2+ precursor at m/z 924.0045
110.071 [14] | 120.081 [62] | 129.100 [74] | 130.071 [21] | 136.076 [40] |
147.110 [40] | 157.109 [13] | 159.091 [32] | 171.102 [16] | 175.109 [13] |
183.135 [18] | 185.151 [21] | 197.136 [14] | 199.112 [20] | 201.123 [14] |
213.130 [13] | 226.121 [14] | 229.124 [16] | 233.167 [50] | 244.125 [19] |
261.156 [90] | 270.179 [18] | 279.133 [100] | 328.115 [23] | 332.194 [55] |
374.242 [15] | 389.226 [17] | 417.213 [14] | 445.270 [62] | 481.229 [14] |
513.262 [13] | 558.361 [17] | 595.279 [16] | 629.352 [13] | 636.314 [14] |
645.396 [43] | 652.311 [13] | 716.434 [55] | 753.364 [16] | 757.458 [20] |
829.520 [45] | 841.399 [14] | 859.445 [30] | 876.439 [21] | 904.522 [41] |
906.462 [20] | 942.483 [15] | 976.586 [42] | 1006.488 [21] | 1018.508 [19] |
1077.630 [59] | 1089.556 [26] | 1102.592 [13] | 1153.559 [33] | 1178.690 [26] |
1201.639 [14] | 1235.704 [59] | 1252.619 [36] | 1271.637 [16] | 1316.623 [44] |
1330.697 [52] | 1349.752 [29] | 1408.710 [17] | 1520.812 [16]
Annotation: 261.156 (y2+) | 332.194 (y3+) | 445.270 (y4+) | 558.361 (y5+) | 645.396 (y6+) | 716.434 (y7+) | 829.520 (y8+) | 976.586 (y9+) | 1077.630 (y10+) | 1178.690 (y11+) | 1235.704 (y12+) | 1349.752 (y13+) | 1520.812 (y15+) | 270.179 (b3+) | 1018.508 (b11+) | 244.125 (y2-NH3+) | 595.279 (b7-NH3+) | 652.311 (b8-NH3+) | 753.364 (b9-NH3+) | 1271.637 (b14-H2O+) | 201.123 (internal SI) | 120.081 (Imm-F)
Rank 1: VGLGGNNGTTFLASILANK
Certainty: firm, 99%
Theoretical neutral mass: 1845.9949 Da | Precursor error: -0.2 ppm | Backbone bonds with an ion: 14 of 18 | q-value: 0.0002 | Precursor neutral mass: 1845.994 Da | Specificity: one end was not made by the enzyme

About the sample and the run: Digestion of the proteins employed trypsin.